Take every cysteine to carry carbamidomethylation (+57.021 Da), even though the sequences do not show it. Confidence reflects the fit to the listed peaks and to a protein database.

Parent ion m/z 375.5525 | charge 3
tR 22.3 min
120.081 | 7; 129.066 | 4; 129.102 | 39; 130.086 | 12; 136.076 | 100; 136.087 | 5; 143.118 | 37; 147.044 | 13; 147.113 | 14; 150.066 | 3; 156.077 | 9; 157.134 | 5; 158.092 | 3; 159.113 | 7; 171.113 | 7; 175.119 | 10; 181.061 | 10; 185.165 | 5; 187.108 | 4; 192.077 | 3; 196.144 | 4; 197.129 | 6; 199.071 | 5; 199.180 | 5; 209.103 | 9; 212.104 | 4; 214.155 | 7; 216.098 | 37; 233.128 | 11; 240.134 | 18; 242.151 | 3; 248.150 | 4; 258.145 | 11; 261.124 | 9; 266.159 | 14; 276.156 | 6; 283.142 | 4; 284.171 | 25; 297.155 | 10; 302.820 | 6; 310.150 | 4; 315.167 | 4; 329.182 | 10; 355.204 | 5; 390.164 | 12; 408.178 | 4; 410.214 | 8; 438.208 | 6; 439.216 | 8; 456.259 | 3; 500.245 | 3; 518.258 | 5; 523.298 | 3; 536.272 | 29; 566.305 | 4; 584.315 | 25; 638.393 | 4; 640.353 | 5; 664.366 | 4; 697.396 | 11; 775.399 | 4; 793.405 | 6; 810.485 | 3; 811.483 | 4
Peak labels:
147.113 y(1)+ +K
284.171 y(2)+ +H
456.259 y(4)+ +TA
584.315 y(6)+ +GA
697.396 y(7)+ +L
810.485 y(8)+ +L
187.108 b(2)+ +VS
315.167 b(3)+ +Q
129.102 y(1)-H2O+
130.086 y(1)-NH3+
266.159 y(2)-H2O+
566.305 y(6)-H2O+
297.155 b(3)-H2O+
159.113 a(2)+
First choice: VSQLLGATAHK - 99%
Molecular formula: C49H85N15O15
Theoretical neutral mass: 1123.6350 Da
Explained intensity: 26%
Bonds covered: 7 of 10
Protein match: 7-cyano-7-deazaguanine synthase (queC, B4EU60)
Location: 49-59
Protein's organism: Proteus mirabilis
Order taken from the database: V1-S2, G6-A7, T8-A9
Looks chimeric with: YGIEKPYEK, charge 3, m/z 376.20; its peaks: y(2)+ 276.156, y(3)+ 439.216, y(4)+ 536.272, y(5)+ 664.366, y(6)+ 793.405

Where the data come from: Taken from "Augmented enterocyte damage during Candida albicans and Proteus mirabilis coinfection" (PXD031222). The study covers Candida albicans and Proteus mirabilis HI4320. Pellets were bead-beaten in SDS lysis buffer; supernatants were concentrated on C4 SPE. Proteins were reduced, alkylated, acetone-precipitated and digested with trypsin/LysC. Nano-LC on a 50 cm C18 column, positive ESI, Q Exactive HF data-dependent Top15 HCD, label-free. Recorded for this sample: strain: HI4320; medium: KBM cell culture medium; treatment: none (unconditioned medium); time: 5 h. Proteolysis was carried out with trypsin. These spectra were measured on Q Exactive HF.